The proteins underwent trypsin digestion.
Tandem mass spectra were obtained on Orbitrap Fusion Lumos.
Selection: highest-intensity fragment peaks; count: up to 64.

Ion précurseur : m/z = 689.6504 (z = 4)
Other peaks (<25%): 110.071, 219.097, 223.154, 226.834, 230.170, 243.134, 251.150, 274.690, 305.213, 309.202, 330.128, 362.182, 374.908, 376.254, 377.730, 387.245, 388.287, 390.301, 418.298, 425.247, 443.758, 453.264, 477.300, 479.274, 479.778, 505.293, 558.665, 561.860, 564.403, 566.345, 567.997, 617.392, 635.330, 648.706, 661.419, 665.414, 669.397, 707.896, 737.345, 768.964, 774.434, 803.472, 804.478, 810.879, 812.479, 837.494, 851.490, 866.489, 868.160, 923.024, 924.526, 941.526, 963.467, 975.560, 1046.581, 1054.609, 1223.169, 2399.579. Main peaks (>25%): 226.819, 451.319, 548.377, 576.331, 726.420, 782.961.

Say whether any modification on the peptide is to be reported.
Yes, the peptide has a TMTpro tag on the N-terminus, a TMTpro tag on K5 and a TMTpro tag on K16.

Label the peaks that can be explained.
{"451.319": "y1 +K(+304.21)", "566.345": "y2 +D", "665.414": "y3 +V", "812.479": "y4 +F", "941.526": "y5 +E", "1054.609": "y6 +I", "418.298": "b1 +(+304.21)-L", "561.860": "b5++", "726.420": "b8++ +VDD", "782.961": "b9++ +L", "851.490": "b10++ +H", "567.997": "b10+++", "648.706": "b12+++ +IE", "390.301": "a1", "223.154": "int LH-CO", "243.134": "int IE", "251.150": "int LH", "330.128": "int VDD", "110.071": "immonium H", "305.213": "intact tag"}

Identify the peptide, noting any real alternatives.
(+304.21)-LSGQK(+304.21)VDDLHIEFVDK(+304.21)
Match confidence: 99%

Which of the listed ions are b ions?
b1, b5, b8, b9, b10 and b12.

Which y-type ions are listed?
y1, y2, y3, y4, y5 and y6.